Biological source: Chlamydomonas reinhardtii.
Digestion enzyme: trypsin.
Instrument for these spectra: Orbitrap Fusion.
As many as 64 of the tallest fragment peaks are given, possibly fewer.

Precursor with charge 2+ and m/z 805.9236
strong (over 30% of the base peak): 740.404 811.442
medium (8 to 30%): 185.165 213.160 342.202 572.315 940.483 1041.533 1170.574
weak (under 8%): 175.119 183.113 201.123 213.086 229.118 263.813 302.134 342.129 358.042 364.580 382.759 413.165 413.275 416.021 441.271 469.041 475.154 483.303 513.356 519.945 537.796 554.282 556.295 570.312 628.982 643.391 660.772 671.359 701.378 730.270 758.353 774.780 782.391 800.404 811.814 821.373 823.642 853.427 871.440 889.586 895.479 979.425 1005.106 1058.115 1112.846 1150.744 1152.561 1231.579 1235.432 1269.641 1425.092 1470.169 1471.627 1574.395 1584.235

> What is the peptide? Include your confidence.
LVEVETEAPAPTGAAR (secure, 99%)

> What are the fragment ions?
y1 at 175.119, a2 at 185.165, int. VE-CO at 201.123, b2 at 213.160, int. VE at 229.118, int. TEA at 302.134, b3 at 342.202, a4 at 413.275, b4 at 441.271, b5 at 570.312, y6 at 572.315, b6 at 671.359, y8 at 740.404, b7-H2O at 782.391, b7 at 800.404, y9 at 811.442, b8-H2O at 853.427, b8 at 871.440, y10 at 940.483, y11 at 1041.533, y12-H2O at 1152.561, y12 at 1170.574, y13 at 1269.641

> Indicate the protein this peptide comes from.
MTD1m (MTD1m, D5LB13), residues 317 to 332; the same sequence is also encoded elsewhere (other genes: 1).

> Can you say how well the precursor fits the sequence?
The calculated m/z comes out at 805.9229, for an error of +0.9 ppm.

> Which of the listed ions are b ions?
b2, b3, b4, b5, b6, b7 and b8.

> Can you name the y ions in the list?
y1, y6, y8, y9, y10, y11, y12 and y13.